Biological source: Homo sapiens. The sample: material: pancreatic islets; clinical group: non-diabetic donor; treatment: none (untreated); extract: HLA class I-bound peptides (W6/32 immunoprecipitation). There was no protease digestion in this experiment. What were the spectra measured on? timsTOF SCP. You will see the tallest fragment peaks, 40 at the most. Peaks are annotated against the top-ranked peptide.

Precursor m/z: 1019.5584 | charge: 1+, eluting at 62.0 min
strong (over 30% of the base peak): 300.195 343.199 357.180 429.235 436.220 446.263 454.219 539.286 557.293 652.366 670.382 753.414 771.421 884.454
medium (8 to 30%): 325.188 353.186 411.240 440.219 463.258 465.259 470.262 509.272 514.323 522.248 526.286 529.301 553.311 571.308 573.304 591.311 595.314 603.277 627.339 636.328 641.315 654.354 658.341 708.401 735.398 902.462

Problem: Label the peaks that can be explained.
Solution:
463.258: y4
591.311: y5
300.195: b3
429.235: b4
557.293: b5
670.382: b6
771.421: b7
902.462: b8
573.304: y5-H2O
539.286: b5-H2O
652.366: b6-H2O
753.414: b7-H2O
884.454: b8-H2O
529.301: a5
325.188: internal-QLT-H2O
343.199: internal-QLT
357.180: internal-VEQ
470.262: internal-LVEQ

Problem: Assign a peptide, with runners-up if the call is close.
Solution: SLVEQLTMV [99%]

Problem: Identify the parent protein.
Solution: Mediator of RNA polymerase II transcription subunit 24 (MED24, O75448), residues 262 to 270.

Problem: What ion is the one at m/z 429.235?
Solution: m/z 429.235 corresponds to b4, i.e. the first 4 residues (SLVE), charge 1+.

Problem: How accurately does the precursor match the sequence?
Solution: The expected m/z is 1019.5442, making the error +14.0 ppm.

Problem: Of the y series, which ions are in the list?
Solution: y4 and y5.